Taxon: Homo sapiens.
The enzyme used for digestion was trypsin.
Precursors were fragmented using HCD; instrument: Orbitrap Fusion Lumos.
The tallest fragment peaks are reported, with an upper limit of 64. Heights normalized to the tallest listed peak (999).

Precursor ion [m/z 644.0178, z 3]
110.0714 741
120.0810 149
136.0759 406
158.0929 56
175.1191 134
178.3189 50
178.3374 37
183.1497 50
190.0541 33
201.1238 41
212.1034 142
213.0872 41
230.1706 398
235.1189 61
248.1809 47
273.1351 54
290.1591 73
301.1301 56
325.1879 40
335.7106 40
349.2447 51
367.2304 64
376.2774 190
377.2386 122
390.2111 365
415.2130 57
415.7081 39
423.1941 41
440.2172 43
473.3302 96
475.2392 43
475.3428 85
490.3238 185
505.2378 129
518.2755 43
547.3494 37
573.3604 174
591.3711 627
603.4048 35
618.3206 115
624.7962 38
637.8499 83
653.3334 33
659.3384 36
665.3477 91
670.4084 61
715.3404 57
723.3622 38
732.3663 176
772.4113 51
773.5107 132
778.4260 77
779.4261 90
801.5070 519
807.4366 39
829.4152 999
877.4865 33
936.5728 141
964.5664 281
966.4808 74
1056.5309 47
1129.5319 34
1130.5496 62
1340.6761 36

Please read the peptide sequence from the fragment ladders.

The precursor's neutral mass is 1929.032 Da, given m/z 644.0178 and charge 3+.

y ladder, starting at 19.018 for water plus a proton, read from the C-terminus:
y1 175.1191: +156.1013 = R
y 390.2111: +215.0920 = a gap (could be N + T, or Q + S, in either order)
y 505.2378: +115.0267 = D
y 618.3206: +113.0828 = L/I
y 732.3663: +114.0457 = N
y 829.4152: +97.0489 = P
y 966.4808: +137.0656 = H
y 1129.5319: +163.0511 = Y
Last y ion to MH+: 800.51 = an open gap

Stepping through the b ions from the N-terminus, beginning from a proton (1.007):
b1 377.2386: +376.2313 = F with the terminal +229.16
b2 490.3238: +113.0852 = L/I
b3 591.3711: +101.0473 = T
b5 801.5070: +210.1359 = a gap (could be L/I + P, in either order)
b6 964.5664: +163.0594 = Y

So far the sequence reads (tmt)-FLT{210.1359}YHPNLD{215.0920}R, with masses in place of the unread parts. Read L as L or I.

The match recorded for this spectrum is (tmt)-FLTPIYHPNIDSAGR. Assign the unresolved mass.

210.1359 = PI (calculated 210.137)
215.0920 = SAG (calculated 215.091)
Total: 1929.031 Da calculated, 1929.032 Da from the precursor.

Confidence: 99%
Ions assigned:
y8	829.4152
imm(H)	110.0714
b3	591.3711
b5	801.5070
imm(Y)	136.0759
cleaved tag	230.1706
y4	390.2111
b6	964.5664
b2	490.3238
y7	732.3663
b3-H2O	573.3604
imm(F)	120.0810
int PN	212.1034
a6	936.5728
y1	175.1191
a5	773.5107
y5	505.2378
b1	377.2386
y6	618.3206
y9	966.4808
b4-H2O	670.4084
int HP	235.1189
y8++	415.2130
y7-NH3	715.3404
y1-NH3	158.0929
int YH	301.1301
int YH-CO	273.1351
a1	349.2447
int PNID	440.2172
int PNI	325.1879
y10	1129.5319